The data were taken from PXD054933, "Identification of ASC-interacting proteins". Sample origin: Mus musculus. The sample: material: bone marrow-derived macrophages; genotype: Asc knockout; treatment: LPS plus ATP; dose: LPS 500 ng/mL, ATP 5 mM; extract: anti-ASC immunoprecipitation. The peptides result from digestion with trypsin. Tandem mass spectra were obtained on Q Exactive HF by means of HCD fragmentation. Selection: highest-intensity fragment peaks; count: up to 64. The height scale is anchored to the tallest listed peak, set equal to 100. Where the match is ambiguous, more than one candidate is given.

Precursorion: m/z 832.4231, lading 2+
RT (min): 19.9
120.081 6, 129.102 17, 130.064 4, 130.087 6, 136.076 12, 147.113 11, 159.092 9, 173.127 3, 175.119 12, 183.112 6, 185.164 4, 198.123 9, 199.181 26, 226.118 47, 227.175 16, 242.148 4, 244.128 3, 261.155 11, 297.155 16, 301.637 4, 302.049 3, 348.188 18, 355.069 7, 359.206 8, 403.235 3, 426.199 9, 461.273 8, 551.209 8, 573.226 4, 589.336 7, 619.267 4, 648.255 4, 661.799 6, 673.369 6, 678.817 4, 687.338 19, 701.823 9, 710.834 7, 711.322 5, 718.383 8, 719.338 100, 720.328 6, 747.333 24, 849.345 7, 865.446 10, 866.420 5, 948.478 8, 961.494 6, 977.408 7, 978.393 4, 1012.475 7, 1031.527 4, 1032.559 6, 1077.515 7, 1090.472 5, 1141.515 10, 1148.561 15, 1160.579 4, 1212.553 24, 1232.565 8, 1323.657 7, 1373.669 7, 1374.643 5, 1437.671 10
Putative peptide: LLPQAEM(+15.99)FEQLSNK (near certain, 99%)
Chemical formula: C73H118N18O24S | Calculated mass: 1662.8287 Da | Error: +1.8 ppm | Matched intensity: 68% | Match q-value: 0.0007 | Taxon: Mus musculus
Annotation: 120.081: Imm-F, 129.102: y1-H2O, 130.087: y1-NH3, 147.113: y1, 198.123: PQ-CO internal, 199.181: a2, 226.118: PQ internal, 227.175: b2, 242.148: QL internal, 244.128: y2-NH3, 261.155: y2, 297.155: PQA internal, 348.188: y3, 426.199: PQAE internal, 461.273: y4, 589.336: y5, 661.799: y11-H2O(2+), 687.338: y12-CH4SO(2+), 710.834: y12-NH3(2+), 718.383: y6, 719.338: y12(2+), 865.446: y7, 948.478: y8-CH4SO, 1012.475: y8, 1077.515: y9-CH4SO, 1141.515: y9, 1148.561: y10-CH4SO, 1212.553: y10, 1373.669: y12-CH4SO, 1437.671: y12